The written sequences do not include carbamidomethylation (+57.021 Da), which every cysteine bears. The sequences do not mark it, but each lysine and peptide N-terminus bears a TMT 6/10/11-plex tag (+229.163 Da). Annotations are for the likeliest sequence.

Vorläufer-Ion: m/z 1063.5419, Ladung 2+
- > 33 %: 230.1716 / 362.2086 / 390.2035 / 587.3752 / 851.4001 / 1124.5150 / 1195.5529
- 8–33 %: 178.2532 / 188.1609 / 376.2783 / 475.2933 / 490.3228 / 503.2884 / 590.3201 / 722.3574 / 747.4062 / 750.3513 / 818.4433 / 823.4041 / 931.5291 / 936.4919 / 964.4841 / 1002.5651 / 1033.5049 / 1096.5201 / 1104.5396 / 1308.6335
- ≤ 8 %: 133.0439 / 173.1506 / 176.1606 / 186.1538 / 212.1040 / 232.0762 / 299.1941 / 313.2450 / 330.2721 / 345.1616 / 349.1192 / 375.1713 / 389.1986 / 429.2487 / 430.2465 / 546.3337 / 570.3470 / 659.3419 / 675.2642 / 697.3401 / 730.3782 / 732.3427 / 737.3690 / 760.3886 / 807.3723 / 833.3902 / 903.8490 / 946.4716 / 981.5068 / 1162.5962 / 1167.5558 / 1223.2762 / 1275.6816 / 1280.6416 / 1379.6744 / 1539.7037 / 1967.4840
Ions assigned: 376.28 -> y1 +K, 490.32 -> y2 +N, 587.38 -> y3 +P, 747.41 -> y4 +C, 818.44 -> y5 +A, 931.53 -> y6 +L, 1002.57 -> y7 +A, 1162.60 -> y8 +C, 1275.68 -> y9 +L, 390.20 -> b1 +C, 503.29 -> b2 +I, 590.32 -> b3 +S, 750.35 -> b4 +C, 851.40 -> b5 +T, 964.48 -> b6 +L, 1124.52 -> b7 +C, 1195.55 -> b8 +A, 1308.63 -> b9 +L, 1379.67 -> b10 +A, 1539.70 -> b11 +C, 570.35 -> y3-NH3, 730.38 -> y4-NH3, 732.34 -> b4-H2O, 833.39 -> b5-H2O, 946.47 -> b6-H2O, 362.21 -> a1, 475.29 -> a2, 722.36 -> a4, 823.40 -> a5, 936.49 -> a6, 1096.52 -> a7, 1167.56 -> a8, 1280.64 -> a9, 212.10 -> internal PN, 232.08 -> internal CA, 345.16 -> internal LCA, 349.12 -> internal SCT, 375.17 -> internal CTL, 133.04 -> immonium C(cam), 230.17 -> cleaved tag
Suggested sequence: CISCTLCALACPNK, 0.99
PTMs: only the fixed ones
Intensity explained: 85%
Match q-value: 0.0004
Taxon: Desulfitobacterium hafniense
Neutral mass: 2125.069 Da
Order not fixed by the main ion series: none

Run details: The sample originates from Desulfitobacterium hafniense DCB-2. The sample: strain: DCB-2; material: cells; extract: OFF-Gel peptide fraction; fraction: 12. Proteins were digested with trypsin. Data were collected with HCD fragmentation on Orbitrap Fusion Lumos.